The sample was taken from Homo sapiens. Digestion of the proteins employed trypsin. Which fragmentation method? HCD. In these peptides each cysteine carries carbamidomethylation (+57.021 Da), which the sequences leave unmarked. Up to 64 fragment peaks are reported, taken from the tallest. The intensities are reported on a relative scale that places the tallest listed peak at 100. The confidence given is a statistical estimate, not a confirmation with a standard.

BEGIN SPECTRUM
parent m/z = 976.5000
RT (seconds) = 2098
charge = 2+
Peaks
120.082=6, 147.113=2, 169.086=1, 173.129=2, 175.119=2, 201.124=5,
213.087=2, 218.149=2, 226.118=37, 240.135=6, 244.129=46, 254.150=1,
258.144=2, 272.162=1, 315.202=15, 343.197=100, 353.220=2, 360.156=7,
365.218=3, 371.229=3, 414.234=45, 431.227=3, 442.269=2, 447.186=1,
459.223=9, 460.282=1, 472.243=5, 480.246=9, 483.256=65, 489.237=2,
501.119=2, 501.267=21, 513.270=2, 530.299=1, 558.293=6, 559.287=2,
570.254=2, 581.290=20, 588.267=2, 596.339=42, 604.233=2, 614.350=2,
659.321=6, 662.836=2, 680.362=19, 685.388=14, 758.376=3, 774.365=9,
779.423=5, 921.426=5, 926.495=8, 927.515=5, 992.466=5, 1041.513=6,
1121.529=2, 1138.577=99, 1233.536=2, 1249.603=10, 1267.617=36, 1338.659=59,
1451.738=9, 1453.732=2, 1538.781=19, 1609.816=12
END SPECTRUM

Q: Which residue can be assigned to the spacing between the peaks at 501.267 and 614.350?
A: Delta = 113.083; match: leucine or isoleucine (L/I) (residue mass 113.084).

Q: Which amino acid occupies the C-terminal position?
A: K (lysine).

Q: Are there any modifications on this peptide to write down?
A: Yes. On the peptide: carbamylation on the N-terminus.

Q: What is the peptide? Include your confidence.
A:
- [Carbamyl]-SLVASLAEPDFVVTDFAK | secure

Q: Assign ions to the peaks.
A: y1 at 147.113, y2 at 218.149, y3 at 365.218, y4 at 480.246, y5 at 581.290, y6 at 680.362, y7 at 779.423, y8 at 926.495, y10 at 1138.577, y11 at 1267.617, y12 at 1338.659, y13 at 1451.738, y14 at 1538.781, y15 at 1609.816, b2 at 244.129, b3 at 343.197, b4 at 414.234, b5 at 501.267, b6 at 614.350, b7 at 685.388, y2-NH3 at 201.124, y11-H2O at 1249.603, b2-H2O at 226.118, b5-H2O at 483.256, b6-H2O at 596.339, a3 at 315.202, PD internal at 213.087, VAS-H2O internal at 240.135, ASL-H2O internal at 254.150, VAS internal at 258.144, ASL internal at 272.162, PDF internal at 360.156, LVAS internal at 371.229, PDFV internal at 459.223, PDFVV internal at 558.293, imm(F) at 120.082

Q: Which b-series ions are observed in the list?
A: b2, b3, b4, b5, b6 and b7.

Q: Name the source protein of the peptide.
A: Ubiquitin-like modifier-activating enzyme 1 (UBA1, P22314), residues 305 to 322.

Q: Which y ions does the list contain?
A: y1, y2, y3, y4, y5, y6, y7, y8, y10, y11, y12, y13, y14 and y15.